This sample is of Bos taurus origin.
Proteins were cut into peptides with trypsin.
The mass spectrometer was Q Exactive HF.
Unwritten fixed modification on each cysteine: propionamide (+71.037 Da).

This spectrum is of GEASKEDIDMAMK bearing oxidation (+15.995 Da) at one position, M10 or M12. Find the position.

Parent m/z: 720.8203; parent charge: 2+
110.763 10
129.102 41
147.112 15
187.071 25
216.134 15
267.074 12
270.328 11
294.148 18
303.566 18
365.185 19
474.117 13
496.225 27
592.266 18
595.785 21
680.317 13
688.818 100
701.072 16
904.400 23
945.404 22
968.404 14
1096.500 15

The peptide is GEASKEDIDMAM(+15.99)K, with the modification on M12. The site that agrees with y2 at 294.148 and y3 at 365.185 is M12 and not M10.

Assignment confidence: fairly high, 95%
Annotation: y1-H2O = 129.102; y1 = 147.112; b2 = 187.071; y2 = 294.148; y3 = 365.185; y4 = 496.225; y10++ = 592.266; precursor-CH4SO++ = 688.818; y8 = 968.404; y9 = 1096.500